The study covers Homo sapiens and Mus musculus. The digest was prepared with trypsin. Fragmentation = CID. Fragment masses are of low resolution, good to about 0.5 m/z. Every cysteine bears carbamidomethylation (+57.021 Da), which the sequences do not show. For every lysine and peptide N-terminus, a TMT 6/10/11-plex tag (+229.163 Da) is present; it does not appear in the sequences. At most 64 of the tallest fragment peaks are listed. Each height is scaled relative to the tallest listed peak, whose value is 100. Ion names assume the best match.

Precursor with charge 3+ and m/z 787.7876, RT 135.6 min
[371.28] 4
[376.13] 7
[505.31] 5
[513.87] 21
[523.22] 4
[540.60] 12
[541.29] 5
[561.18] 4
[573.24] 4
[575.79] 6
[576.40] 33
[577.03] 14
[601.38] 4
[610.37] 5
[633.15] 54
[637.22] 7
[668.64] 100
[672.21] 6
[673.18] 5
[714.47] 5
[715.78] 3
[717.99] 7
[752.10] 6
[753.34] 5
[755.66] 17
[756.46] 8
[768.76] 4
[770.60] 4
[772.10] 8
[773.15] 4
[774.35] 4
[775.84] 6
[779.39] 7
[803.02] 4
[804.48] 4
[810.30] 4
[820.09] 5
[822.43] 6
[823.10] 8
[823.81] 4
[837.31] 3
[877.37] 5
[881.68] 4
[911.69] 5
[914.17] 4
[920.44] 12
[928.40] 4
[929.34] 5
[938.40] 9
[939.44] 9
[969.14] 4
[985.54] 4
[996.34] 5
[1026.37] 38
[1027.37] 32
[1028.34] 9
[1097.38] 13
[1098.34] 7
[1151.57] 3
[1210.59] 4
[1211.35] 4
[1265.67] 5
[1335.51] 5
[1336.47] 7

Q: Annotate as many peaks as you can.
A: {"371.28": "y3", "601.38": "y5", "672.21": "y6", "929.34": "y8", "1026.37": "y9", "513.87": "y9²⁺", "1097.38": "y10", "1210.59": "y11", "768.76": "y15²⁺", "939.44": "y19²⁺", "938.40": "b7", "1151.57": "b10", "576.40": "b10²⁺", "633.15": "b11²⁺", "668.64": "b12²⁺", "920.44": "b7-H2O", "772.10": "b14-H2O²⁺", "1098.34": "y10 13C"}

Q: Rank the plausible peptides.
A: VRPGSVLAAALAPQEATEPVR (very strong)

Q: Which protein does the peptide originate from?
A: G protein-regulated inducer of neurite outgrowth 1 (Gprin1, Q3UNH4, Mus musculus), residues 813 to 833.